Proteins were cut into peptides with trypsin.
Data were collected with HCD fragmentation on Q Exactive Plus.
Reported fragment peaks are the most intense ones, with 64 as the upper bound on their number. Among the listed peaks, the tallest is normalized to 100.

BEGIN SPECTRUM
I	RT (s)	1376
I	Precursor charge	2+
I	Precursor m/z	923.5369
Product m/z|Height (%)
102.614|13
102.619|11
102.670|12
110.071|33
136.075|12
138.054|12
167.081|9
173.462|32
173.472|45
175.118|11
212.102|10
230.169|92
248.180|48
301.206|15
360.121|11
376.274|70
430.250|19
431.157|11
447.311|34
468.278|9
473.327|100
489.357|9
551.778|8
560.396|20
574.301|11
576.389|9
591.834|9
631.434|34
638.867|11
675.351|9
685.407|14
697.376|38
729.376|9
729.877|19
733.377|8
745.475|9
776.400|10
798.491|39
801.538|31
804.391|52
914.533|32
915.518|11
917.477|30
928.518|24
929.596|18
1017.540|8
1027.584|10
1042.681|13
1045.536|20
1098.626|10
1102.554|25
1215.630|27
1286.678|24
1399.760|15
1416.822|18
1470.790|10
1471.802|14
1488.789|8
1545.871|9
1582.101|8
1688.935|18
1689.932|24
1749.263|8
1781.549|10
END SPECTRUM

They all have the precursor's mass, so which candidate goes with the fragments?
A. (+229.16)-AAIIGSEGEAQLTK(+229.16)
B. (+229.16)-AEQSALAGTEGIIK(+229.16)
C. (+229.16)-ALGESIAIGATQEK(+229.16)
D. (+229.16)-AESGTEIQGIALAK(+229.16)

D ((+229.16)-AESGTEIQGIALAK(+229.16)).

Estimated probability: 99%
Peak labels:
intact tag 230.17
y1 376.27
b6 804.39
y4 631.43
y2 447.31
prec-18^2 914.53
y6 801.54
b7 917.48
b10 1215.63
b9 1102.55
b11 1286.68
b8 1045.54
y3 560.40
b2 430.25
y7 929.60
y12 1416.82
b1 301.21
b12 1399.76
b13 isotope 1471.80
y8 1042.68
b4 574.30
b13 1470.79
a6 776.40
b5 675.35
y13 1545.87
a8 1017.54